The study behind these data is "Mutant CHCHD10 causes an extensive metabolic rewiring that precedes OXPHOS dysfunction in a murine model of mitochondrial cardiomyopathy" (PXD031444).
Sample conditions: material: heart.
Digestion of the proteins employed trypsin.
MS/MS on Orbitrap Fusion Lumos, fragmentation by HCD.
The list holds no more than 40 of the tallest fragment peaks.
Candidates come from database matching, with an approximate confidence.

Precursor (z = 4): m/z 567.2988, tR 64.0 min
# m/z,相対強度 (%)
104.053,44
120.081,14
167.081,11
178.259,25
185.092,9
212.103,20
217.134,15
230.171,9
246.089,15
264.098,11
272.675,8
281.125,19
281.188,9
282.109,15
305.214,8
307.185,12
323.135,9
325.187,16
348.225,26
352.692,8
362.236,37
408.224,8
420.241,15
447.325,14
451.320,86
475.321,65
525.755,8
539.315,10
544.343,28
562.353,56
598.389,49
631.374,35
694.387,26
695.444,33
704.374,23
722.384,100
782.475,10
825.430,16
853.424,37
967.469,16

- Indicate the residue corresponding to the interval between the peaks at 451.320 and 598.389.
  A residue mass of 147.068, that of phenylalanine (F), matches the observed gap of 147.069.

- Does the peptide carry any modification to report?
  Yes, the following: a TMTpro tag on the N-terminus, carbamidomethylation on C4 and a TMTpro tag on K15.

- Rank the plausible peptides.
  (+304.21)-GISC(+57.02)MNTTVSESPFK(+304.21)
Estimated confidence: 0.99

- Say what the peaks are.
  y1 (451.320) | y2 (598.389) | y3 (695.444) | y3++ (348.225) | y4 (782.475) | b1 (362.236) | b2 (475.321) | b3 (562.353) | b4 (722.384) | b5 (853.424) | b6 (967.469) | b3-H2O (544.343) | b4-H2O (704.374) | a2 (447.325) | a4 (694.387) | a5 (825.430) | int. SP-H2O (167.081) | int. SP (185.092) | int. MN (246.089) | imm(M) (104.053) | imm(F) (120.081) | intact tag (305.214)

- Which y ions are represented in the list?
  y1, y2, y3 and y4.

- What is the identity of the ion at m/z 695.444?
  The ion y3 accounts for m/z 695.444: the last 3 residues (PFK), charge 1+.

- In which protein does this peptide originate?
  Inorganic pyrophosphatase (Ppa1, Q9D819), residues 239 to 253.